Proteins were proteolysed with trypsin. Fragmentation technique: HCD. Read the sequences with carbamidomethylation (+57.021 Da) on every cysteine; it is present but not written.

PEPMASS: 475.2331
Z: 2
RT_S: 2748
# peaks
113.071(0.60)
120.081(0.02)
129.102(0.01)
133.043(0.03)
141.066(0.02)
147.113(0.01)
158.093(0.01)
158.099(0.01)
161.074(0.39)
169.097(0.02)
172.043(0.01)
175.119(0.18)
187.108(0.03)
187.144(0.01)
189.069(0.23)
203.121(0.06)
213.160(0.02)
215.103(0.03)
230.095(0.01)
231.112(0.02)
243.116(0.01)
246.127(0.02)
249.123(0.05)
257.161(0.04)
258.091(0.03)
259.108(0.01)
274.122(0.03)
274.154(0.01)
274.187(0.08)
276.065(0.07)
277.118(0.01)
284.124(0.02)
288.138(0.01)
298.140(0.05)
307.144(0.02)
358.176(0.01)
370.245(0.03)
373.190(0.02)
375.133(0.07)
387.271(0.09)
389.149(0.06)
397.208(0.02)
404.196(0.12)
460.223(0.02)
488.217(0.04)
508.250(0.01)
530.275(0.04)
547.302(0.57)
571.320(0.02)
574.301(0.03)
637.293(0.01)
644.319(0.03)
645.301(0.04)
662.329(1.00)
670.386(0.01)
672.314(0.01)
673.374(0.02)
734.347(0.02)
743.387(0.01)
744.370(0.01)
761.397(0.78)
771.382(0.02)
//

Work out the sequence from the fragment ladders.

The precursor at m/z 475.2331 with charge 2+ has a neutral mass of 948.452 Da.

Series: y; read from: C-terminus; start: water plus a proton (19.018):
y1 175.119: +156.101 = R
y2 274.187: +99.068 = V
y3 387.271: +113.084 = L/I
y4 547.302: +160.031 = C(+57.02)
y5 662.329: +115.027 = D
y6 761.397: +99.068 = V
Final y -> MH+: 188.06 = a mass that would fit G + M, or S + T

Starting from a proton (1.007), the b series reads from the N-terminus:
b2 189.069: +188.062 = a mass that would fit G + M, or S + T
b3 288.138: +99.069 = V

That gives [188.062 Da]VDCLVR; these steps do not settle the rest. L is written for L/I.

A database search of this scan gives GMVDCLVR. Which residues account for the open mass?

GM weighs 188.062, for the gap of 188.062.
The peptide's calculated mass is 948.452 Da.

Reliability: very strong, 99%
Peak annotations: 133.043 = imm. C(cam), 158.093 = y1-NH3, 161.074 = a2, 175.119 = y1, 187.108 = int VD-CO, 189.069 = b2, 213.160 = int LV, 215.103 = int VD, 246.127 = int CL-CO, 257.161 = y2-NH3, 274.122 = int CL, 274.154 = y4^2, 274.187 = y2, 276.065 = int DC, 288.138 = b3, 370.245 = y3-NH3, 373.190 = int CLV, 375.133 = int VDC, 387.271 = y3, 389.149 = int DCL, 488.217 = int VDCL, 530.275 = y4-NH3, 547.302 = y4, 644.319 = y5-H2O, 645.301 = y5-NH3, 662.329 = y5, 743.387 = y6-H2O, 744.370 = y6-NH3, 761.397 = y6